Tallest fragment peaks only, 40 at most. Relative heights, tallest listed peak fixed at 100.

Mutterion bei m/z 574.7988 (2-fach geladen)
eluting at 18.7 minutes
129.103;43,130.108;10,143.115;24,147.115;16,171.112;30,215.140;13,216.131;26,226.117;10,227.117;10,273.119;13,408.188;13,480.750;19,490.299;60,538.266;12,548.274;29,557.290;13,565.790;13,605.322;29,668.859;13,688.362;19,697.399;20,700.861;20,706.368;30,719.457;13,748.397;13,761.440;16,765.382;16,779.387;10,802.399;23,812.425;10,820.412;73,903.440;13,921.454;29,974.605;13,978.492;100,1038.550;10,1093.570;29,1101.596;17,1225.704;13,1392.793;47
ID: GLGTNTDTLTR (prob. 99%)
Modifications: none | Formula: C46H81N15O19 | Mass error: -0.2 ppm | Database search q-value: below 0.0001
Marked peaks: 490.299 -> y4, 605.322 -> y5, 706.368 -> y6, 820.412 -> y7, 921.454 -> y8, 978.492 -> y9, 171.112 -> b2, 688.362 -> y6-H2O, 802.399 -> y7-H2O, 903.440 -> y8-H2O, 565.790 -> prec-H2O(2+), 215.140 -> internal TL, 273.119 -> internal GTN

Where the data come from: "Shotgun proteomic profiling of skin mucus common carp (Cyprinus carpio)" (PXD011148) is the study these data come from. Source organism: Cyprinus carpio. Sample conditions: material: skin mucus; treatment: non-exposed control; group: non-exposed control. Digested with trypsin. Spectra were acquired on TripleTOF 5600.